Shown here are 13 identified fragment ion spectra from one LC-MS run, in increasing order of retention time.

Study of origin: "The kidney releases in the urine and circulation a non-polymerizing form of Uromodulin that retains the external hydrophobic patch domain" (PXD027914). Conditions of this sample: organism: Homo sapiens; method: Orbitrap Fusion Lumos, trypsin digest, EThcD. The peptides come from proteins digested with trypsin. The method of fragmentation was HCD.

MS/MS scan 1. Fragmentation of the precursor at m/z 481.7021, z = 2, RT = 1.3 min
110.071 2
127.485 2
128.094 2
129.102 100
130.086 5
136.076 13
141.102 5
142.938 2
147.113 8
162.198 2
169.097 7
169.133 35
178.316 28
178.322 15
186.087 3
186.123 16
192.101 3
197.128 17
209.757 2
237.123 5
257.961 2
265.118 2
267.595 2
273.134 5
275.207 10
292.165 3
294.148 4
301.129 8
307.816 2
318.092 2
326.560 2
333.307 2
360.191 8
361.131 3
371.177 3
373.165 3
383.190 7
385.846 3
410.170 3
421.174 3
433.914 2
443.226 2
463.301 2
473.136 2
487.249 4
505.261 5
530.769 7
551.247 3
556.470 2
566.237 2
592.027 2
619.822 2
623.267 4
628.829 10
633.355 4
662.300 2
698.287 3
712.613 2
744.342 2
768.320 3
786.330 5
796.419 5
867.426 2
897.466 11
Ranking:
* YTM[Oxidation]AADM[Oxidation]K | 90%
Modifications: oxidation on M3 and oxidation on M7
Chemical formula: C39H63N9O15S2
Precursor mass error: +1.2 ppm
Precursor neutral mass: 961.390 Da
Marked peaks:
| m/z | ion |
|---|---|
| 147.113 | y1 |
| 294.148 | y2 |
| 551.247 | y5 |
| 698.287 | y6 |
| 265.118 | b2 |
| 129.102 | y1-18 |
| 130.086 | y1-17 |
| 487.249 | y5-64 |
| 237.123 | a2 |
| 136.076 | Y immonium |
Likely co-fragmented peptide: GKPVYTYKDDKK/3 at m/z 481.26, with b2 186.123, y2 275.207, y4 505.261, y5 633.355, y6 796.419, y7 897.466

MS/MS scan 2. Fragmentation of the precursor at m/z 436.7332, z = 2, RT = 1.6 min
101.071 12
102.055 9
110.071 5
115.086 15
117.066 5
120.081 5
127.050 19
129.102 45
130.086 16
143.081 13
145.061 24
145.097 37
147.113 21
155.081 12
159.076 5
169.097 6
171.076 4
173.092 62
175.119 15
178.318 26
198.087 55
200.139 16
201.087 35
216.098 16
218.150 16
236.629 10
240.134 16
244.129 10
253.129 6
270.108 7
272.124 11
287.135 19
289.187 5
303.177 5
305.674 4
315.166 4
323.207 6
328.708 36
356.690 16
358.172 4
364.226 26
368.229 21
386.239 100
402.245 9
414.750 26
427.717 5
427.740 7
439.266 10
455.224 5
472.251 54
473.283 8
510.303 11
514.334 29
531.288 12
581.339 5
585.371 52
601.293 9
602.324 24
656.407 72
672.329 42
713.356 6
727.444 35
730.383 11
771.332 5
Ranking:
* AAQAEVQR | 90%
Modifications: none
Chemical formula: C35H61N13O13
Precursor mass error: +0.8 ppm
Precursor neutral mass: 871.452 Da
Marked peaks:
| m/z | ion |
|---|---|
| 175.119 | y1 |
| 303.177 | y2 |
| 402.245 | y3 |
| 531.288 | y4 |
| 602.324 | y5 |
| 730.383 | y6 |
| 143.081 | b2 |
| 713.356 | y6-17 |
| 356.690 | y6-18(2+) |
| 253.129 | b3-18 |
| 115.086 | a2 |
| 101.071 | Q immonium |
| 102.055 | E immonium |

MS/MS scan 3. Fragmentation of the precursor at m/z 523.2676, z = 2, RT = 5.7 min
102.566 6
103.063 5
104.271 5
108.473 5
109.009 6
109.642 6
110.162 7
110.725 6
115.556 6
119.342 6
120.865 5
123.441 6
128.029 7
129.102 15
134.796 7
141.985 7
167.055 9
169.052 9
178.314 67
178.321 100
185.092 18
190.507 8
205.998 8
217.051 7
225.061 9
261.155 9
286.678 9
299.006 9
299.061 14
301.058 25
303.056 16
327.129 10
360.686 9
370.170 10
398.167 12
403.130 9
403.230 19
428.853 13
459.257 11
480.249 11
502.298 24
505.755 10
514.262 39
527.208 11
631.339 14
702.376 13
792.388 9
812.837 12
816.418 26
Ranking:
* QTNAEVAANK | 99%
Modifications: none
Chemical formula: C42H72N14O17
Precursor mass error: +0.6 ppm
Precursor neutral mass: 1044.521 Da
Marked peaks:
| m/z | ion |
|---|---|
| 261.155 | y2 |
| 403.230 | y4 |
| 502.298 | y5 |
| 631.339 | y6 |
| 702.376 | y7 |
| 816.418 | y8 |
| 129.102 | y1-18 |
| 327.129 | b3-17 |
| 398.167 | b4-17 |
| 527.208 | b5-17 |
| 514.262 | prec-18(2+) |

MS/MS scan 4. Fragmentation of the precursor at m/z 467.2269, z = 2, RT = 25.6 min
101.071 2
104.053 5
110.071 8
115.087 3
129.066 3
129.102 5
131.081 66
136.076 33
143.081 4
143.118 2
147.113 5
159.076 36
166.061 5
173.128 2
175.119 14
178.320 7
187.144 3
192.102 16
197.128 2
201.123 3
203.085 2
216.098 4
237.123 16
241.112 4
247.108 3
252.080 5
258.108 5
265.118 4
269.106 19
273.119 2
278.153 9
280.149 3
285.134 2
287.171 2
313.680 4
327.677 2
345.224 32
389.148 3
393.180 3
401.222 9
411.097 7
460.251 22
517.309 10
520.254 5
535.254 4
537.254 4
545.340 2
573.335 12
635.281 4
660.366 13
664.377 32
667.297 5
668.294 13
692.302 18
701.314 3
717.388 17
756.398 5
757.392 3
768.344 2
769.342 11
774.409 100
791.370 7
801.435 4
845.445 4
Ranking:
* AAVGDMVDR | 90%
Modifications: none
Chemical formula: C37H64N12O14S
Precursor mass error: +0.7 ppm
Precursor neutral mass: 932.439 Da
Marked peaks:
| m/z | ion |
|---|---|
| 175.119 | y1 |
| 520.254 | y4 |
| 635.281 | y5 |
| 692.302 | y6 |
| 791.370 | y7 |
| 143.081 | b2 |
| 273.119 | y2-17 |
| 115.087 | a2 |
| 104.053 | M immonium |
Likely co-fragmented peptide: SAGGSLDGLR/2 at m/z 466.74, with b2 159.076, b3 216.098, y3 345.224, y4 460.251, y5 573.335, y6 660.366, y7 717.388, y8 774.409, y9 845.445

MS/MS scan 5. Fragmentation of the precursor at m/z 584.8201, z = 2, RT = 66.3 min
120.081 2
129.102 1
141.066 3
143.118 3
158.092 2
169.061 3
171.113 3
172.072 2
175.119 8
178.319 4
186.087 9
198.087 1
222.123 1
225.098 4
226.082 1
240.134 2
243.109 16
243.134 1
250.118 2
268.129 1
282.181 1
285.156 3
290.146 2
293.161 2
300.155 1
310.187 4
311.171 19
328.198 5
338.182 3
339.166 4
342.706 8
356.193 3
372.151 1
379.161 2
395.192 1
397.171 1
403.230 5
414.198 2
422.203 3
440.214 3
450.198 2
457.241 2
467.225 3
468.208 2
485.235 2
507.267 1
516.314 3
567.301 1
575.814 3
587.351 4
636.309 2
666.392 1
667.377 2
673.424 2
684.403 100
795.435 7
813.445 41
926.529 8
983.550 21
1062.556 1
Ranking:
* ANGLEPALLDR | 99%
Modifications: none
Chemical formula: C50H85N15O17
Precursor mass error: +0.7 ppm
Precursor neutral mass: 1167.626 Da
Marked peaks:
| m/z | ion |
|---|---|
| 175.119 | y1 |
| 290.146 | y2 |
| 403.230 | y3 |
| 516.314 | y4 |
| 587.351 | y5 |
| 684.403 | y6 |
| 342.706 | y6(2+) |
| 813.445 | y7 |
| 926.529 | y8 |
| 983.550 | y9 |
| 186.087 | b2 |
| 243.109 | b3 |
| 356.193 | b4 |
| 485.235 | b5 |
| 666.392 | y6-18 |
| 667.377 | y6-17 |
| 795.435 | y7-18 |
| 169.061 | b2-17 |
| 225.098 | b3-18 |
| 226.082 | b3-17 |
| 338.182 | b4-18 |
| 339.166 | b4-17 |
| 467.225 | b5-18 |
| 468.208 | b5-17 |
| 158.092 | a2 |
| 328.198 | a4 |
| 457.241 | a5 |
| 575.814 | prec-18(2+) |
| 143.118 | int GL-28 |
| 171.113 | int GL |
| 172.072 | int NG |
| 243.134 | int LE |
| 282.181 | int PAL |
| 285.156 | int NGL |
| 300.155 | int GLE |
| 414.198 | int NGLE |

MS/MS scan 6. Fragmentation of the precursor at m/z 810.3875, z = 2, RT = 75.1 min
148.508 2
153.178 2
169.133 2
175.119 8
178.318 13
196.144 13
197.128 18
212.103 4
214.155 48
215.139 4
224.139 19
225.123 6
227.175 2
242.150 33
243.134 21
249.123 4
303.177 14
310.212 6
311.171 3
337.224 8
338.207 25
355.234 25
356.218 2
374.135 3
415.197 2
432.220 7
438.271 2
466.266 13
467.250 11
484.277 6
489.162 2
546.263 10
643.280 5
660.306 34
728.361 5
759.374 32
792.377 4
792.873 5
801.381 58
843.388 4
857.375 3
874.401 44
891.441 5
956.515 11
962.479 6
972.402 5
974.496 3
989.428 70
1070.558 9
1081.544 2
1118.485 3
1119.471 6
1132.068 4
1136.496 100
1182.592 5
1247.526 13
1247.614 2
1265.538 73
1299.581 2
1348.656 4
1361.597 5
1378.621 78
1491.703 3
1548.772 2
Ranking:
* QLLEFDDVNNEQR | 99%
Modifications: none
Chemical formula: C68H106N20O26
Precursor mass error: +1.1 ppm
Precursor neutral mass: 1618.760 Da
Marked peaks:
| m/z | ion |
|---|---|
| 175.119 | y1 |
| 303.177 | y2 |
| 432.220 | y3 |
| 546.263 | y4 |
| 660.306 | y5 |
| 759.374 | y6 |
| 874.401 | y7 |
| 989.428 | y8 |
| 1136.496 | y9 |
| 1265.538 | y10 |
| 1378.621 | y11 |
| 1491.703 | y12 |
| 242.150 | b2 |
| 355.234 | b3 |
| 484.277 | b4 |
| 415.197 | y3-17 |
| 643.280 | y5-17 |
| 857.375 | y7-17 |
| 972.402 | y8-17 |
| 1118.485 | y9-18 |
| 1119.471 | y9-17 |
| 1247.526 | y10-18 |
| 1361.597 | y11-17 |
| 224.139 | b2-18 |
| 225.123 | b2-17 |
| 337.224 | b3-18 |
| 338.207 | b3-17 |
| 466.266 | b4-18 |
| 467.250 | b4-17 |
| 728.361 | b6-18 |
| 843.388 | b7-18 |
| 1299.581 | b11-18 |
| 214.155 | a2 |
| 801.381 | prec-18(2+) |
| 215.139 | int LE-28 |
| 227.175 | int LL |
| 243.134 | int LE |
| 356.218 | int LLE |

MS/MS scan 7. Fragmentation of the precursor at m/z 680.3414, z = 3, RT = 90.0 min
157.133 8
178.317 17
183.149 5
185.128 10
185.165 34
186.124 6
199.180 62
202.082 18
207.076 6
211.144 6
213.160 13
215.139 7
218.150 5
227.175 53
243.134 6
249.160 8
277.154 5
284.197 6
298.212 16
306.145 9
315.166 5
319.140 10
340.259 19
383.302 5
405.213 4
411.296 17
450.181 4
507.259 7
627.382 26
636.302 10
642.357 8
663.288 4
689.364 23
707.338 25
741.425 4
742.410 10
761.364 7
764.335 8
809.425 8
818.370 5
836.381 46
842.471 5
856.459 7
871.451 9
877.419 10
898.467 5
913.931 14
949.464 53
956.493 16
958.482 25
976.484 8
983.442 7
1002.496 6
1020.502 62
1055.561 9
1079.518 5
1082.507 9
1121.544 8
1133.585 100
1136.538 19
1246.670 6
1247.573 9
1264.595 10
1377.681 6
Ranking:
* VIGNFMIQGGGFEPGMKEK | 90%
Modifications: none
Chemical formula: C91H143N23O26S2
Precursor mass error: +0.4 ppm
Precursor neutral mass: 2038.002 Da
Marked peaks:
| m/z | ion |
|---|---|
| 689.364 | y6 |
| 1079.518 | y10 |
| 1136.538 | y11 |
| 1264.595 | y12 |
| 1377.681 | y13 |
| 913.931 | y17(2+) |
| 213.160 | b2 |
| 1247.573 | y12-17 |
| 185.165 | a2 |
Likely co-fragmented peptide: IILALEAEQMTK/2 at m/z 680.38, with b2 227.175, b3 340.259, b4 411.296, y4 507.259, y5 636.302, y6 707.338, y7 836.381, y8 949.464, y9 1020.502, y10 1133.585, y11 1246.670

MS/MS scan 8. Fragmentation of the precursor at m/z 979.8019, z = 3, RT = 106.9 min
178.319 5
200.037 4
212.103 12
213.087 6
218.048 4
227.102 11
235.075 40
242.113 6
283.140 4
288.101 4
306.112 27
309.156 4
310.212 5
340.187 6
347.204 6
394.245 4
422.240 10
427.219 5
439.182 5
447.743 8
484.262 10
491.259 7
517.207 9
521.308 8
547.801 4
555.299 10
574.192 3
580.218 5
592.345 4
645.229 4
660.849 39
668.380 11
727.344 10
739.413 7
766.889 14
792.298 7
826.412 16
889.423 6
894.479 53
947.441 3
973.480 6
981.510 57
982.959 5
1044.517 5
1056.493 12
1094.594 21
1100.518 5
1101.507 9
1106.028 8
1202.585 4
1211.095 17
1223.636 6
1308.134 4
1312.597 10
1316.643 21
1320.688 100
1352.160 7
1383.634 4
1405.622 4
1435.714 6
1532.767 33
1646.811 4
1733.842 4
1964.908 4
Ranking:
* SM[Oxidation]APNPIVFAC[Carbamidomethyl]SNPDPEISPELAHATR | 99%
Modifications: oxidation on M2 and carbamidomethylation on C11
Chemical formula: C126H197N35O42S2
Precursor mass error: +1.4 ppm
Precursor neutral mass: 2936.384 Da
Marked peaks:
| m/z | ion |
|---|---|
| 347.204 | y3 |
| 484.262 | y4 |
| 555.299 | y5 |
| 668.380 | y6 |
| 894.479 | y8 |
| 447.743 | y8(2+) |
| 981.510 | y9 |
| 491.259 | y9(2+) |
| 1094.594 | y10 |
| 547.801 | y10(2+) |
| 1223.636 | y11 |
| 1320.688 | y12 |
| 660.849 | y12(2+) |
| 1435.714 | y13 |
| 1532.767 | y14 |
| 766.889 | y14(2+) |
| 1646.811 | y15 |
| 1733.842 | y16 |
| 947.441 | y17(2+) |
| 1964.908 | y18 |
| 982.959 | y18(2+) |
| 1056.493 | y19(2+) |
| 1106.028 | y20(2+) |
| 1211.095 | y22(2+) |
| 1316.643 | y24(2+) |
| 1352.160 | y25(2+) |
| 235.075 | b2 |
| 306.112 | b3 |
| 517.207 | b5 |
| 727.344 | b7 |
| 826.412 | b8 |
| 973.480 | b9 |
| 1044.517 | b10 |
| 1405.622 | b13 |
| 1202.585 | y22-17(2+) |
| 1308.134 | y24-17(2+) |
| 242.113 | b3-64 |
| 288.101 | b3-18 |
| 212.103 | int PN |
| 213.087 | int PD |
| 227.102 | int PE |
| 283.140 | int APN |
| 309.156 | int PNP |
| 310.212 | int PIV |
| 340.187 | int PEI |
| 422.240 | int PNPI |
| 427.219 | int PEIS |
| 439.182 | int PDPE |
| 521.308 | int PNPIV |

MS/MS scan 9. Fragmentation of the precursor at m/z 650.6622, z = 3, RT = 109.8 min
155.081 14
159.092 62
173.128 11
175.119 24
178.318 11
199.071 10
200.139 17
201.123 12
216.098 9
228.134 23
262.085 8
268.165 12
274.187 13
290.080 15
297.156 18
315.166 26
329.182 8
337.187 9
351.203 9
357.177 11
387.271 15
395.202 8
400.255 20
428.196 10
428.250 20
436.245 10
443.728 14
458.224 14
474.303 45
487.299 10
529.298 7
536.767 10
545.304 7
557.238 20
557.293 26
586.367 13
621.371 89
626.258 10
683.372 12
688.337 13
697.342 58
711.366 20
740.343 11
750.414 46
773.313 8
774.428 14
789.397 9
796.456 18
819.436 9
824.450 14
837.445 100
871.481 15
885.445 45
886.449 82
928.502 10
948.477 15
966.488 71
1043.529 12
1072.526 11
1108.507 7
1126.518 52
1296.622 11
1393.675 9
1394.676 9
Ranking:
* VTNIEPGLC[Carbamidomethyl]ESEFSLVR | 95%
Modifications: carbamidomethylation on C9
Chemical formula: C84H136N22O29S
Precursor mass error: +4.3 ppm
Precursor neutral mass: 1948.965 Da
Marked peaks:
| m/z | ion |
|---|---|
| 175.119 | y1 |
| 274.187 | y2 |
| 387.271 | y3 |
| 474.303 | y4 |
| 621.371 | y5 |
| 750.414 | y6 |
| 837.445 | y7 |
| 966.488 | y8 |
| 1126.518 | y9 |
| 1296.622 | y11 |
| 1393.675 | y12 |
| 697.342 | y12(2+) |
| 201.123 | b2 |
| 315.166 | b3 |
| 428.250 | b4 |
| 557.293 | b5 |
| 711.366 | b7 |
| 824.450 | b8 |
| 819.436 | y7-18 |
| 948.477 | y8-18 |
| 1108.507 | y9-18 |
| 688.337 | y12-18(2+) |
| 297.156 | b3-18 |
| 173.128 | a2 |
| 400.255 | a4 |
| 529.298 | a5 |
| 683.372 | a7 |
| 796.456 | a8 |
| 155.081 | int PG |
| 200.139 | int NI-28 |
| 216.098 | int TN |
| 228.134 | int NI |
| 262.085 | int C[Carbamidomethyl]E-28 |
| 268.165 | int PGL |
| 290.080 | int C[Carbamidomethyl]E |
| 329.182 | int TNI |
| 357.177 | int NIE |
| 428.196 | int PGLC[Carbamidomethyl] |
| 458.224 | int TNIE |
| 557.238 | int PGLC[Carbamidomethyl]E |
| 1394.676 | y12 iso1 |

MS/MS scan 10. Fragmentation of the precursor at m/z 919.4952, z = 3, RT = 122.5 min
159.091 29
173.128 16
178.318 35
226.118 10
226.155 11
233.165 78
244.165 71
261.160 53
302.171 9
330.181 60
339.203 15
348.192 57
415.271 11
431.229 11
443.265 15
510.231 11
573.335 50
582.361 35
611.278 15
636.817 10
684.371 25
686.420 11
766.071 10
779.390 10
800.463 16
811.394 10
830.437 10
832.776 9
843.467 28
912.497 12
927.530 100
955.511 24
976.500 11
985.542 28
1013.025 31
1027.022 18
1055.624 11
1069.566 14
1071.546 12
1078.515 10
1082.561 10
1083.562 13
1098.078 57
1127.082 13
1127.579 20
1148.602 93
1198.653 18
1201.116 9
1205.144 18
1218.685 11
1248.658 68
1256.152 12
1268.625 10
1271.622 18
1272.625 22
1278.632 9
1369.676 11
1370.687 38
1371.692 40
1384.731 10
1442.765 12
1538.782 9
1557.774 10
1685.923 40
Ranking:
* LFSITGLDSHPELQYKPFTPQIPK | 99%
Modifications: none
Chemical formula: C130H198N30O36
Precursor mass error: +1.9 ppm
Precursor neutral mass: 2755.464 Da
Marked peaks:
| m/z | ion |
|---|---|
| 244.165 | y2 |
| 582.361 | y5 |
| 927.530 | y8 |
| 1055.624 | y9 |
| 1218.685 | y10 |
| 1685.923 | y14 |
| 843.467 | y14(2+) |
| 955.511 | y16(2+) |
| 1013.025 | y17(2+) |
| 1069.566 | y18(2+) |
| 1098.078 | y19(2+) |
| 1148.602 | y20(2+) |
| 1205.144 | y21(2+) |
| 1248.658 | y22(2+) |
| 832.776 | y22(3+) |
| 261.160 | b2 |
| 348.192 | b3 |
| 1071.546 | b10 |
| 1538.782 | b14 |
| 226.155 | y2-18 |
| 330.181 | b3-18 |
| 443.265 | b4-18 |
| 1127.579 | b20-18(2+) |
| 233.165 | a2 |
| 226.118 | int PQ |
| 302.171 | int SIT |
| 339.203 | int PQI |
| 684.371 | int PFTPQI |
Likely co-fragmented peptide: LMGMQLRPSAGEVWVNGQNLPTLSR/3 at m/z 918.81, with y5 573.335, y6 686.420, y7 800.463, b7 830.437, y9 985.542, y11 1198.653, b12 1271.622, b13 1370.687, y12 1384.731

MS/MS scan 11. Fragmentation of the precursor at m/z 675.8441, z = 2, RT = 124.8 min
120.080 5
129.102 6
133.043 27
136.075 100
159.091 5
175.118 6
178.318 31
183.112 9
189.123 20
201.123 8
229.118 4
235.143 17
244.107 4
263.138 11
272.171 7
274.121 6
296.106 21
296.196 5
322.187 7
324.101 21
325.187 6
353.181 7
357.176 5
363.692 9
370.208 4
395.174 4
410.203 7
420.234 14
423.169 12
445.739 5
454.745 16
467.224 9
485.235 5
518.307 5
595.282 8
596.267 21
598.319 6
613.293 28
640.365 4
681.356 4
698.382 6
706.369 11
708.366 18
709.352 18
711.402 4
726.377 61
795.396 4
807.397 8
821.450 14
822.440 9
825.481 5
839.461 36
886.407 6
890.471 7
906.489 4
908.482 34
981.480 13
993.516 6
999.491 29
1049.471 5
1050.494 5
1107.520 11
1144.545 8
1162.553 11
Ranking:
* DLESSLGMPVFR | 90%
Modifications: none
Chemical formula: C59H95N15O19S
Precursor mass error: +6.4 ppm
Precursor neutral mass: 1349.674 Da
Marked peaks:
| m/z | ion |
|---|---|
| 175.118 | y1 |
| 322.187 | y2 |
| 518.307 | y4 |
| 706.369 | y6 |
| 906.489 | y8 |
| 993.516 | y9 |
| 229.118 | b2 |
| 201.123 | a2 |
| 120.080 | F immonium |

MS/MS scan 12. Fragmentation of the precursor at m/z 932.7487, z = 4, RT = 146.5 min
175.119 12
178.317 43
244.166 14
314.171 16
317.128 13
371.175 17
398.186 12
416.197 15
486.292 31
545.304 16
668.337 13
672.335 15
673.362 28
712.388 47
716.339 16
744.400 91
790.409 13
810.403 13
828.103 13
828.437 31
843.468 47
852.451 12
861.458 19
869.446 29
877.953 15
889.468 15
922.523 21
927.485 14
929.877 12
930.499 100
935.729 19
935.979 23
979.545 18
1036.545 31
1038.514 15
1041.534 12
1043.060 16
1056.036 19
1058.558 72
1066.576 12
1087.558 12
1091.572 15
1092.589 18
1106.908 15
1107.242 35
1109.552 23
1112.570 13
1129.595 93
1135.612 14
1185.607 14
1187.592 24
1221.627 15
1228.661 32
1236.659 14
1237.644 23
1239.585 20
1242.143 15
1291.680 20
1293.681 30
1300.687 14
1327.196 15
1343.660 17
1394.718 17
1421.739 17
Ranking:
* QMGVPVHINIEEIRKPELDGMLVAQSVAQQLER | 90%
Modifications: none
Chemical formula: C161H271N47O50S2
Precursor mass error: +2.9 ppm
Precursor neutral mass: 3726.966 Da
Marked peaks:
| m/z | ion |
|---|---|
| 175.119 | y1 |
| 545.304 | y4 |
| 673.362 | y5 |
| 744.400 | y6 |
| 843.468 | y7 |
| 930.499 | y8 |
| 1058.558 | y9 |
| 1129.595 | y10 |
| 1228.661 | y11 |
| 317.128 | b3 |
| 416.197 | b4 |
| 1041.534 | y9-17 |
| 1112.570 | y10-17 |
| 398.186 | b4-18 |
| 1091.572 | b19-17(2+) |
| 1185.607 | b21-17(2+) |
| 1242.143 | b22-17(2+) |
| 1291.680 | b23-17(2+) |
| 1327.196 | b24-17(2+) |
Likely co-fragmented peptide: LGFDLVGYGC[Carbamidomethyl]TTC[Carbamidomethyl]IGNSGPLPEPIEK/3 at m/z 932.12, with y4 486.292, y6 712.388, y8 922.523, y9 979.545, y10 1066.576, y12 1237.644

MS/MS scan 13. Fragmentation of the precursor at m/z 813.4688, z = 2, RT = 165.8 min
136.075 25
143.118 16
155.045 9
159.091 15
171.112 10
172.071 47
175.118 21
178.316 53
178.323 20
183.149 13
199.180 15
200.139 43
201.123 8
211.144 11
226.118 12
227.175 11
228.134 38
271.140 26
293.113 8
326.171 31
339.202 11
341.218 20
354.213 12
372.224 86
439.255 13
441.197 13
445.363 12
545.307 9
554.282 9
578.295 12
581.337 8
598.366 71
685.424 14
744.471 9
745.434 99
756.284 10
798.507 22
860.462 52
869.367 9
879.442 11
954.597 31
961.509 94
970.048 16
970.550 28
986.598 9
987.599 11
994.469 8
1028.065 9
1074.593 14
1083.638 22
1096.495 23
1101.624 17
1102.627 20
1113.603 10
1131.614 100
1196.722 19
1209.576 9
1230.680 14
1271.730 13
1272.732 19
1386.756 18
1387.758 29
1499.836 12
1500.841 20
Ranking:
* AGIGMLEGVLSLIPGAK | 90%
Modifications: none
Chemical formula: C73H128N18O21S
Precursor mass error: +0.5 ppm
Precursor neutral mass: 1624.923 Da
Marked peaks:
| m/z | ion |
|---|---|
| 372.224 | y4 |
| 685.424 | y7 |
| 798.507 | y8 |
| 954.597 | y10 |
| 1083.638 | y11 |
| 1196.722 | y12 |
| 200.139 | y2-18 |
| 201.123 | y2-17 |
| 354.213 | y4-18 |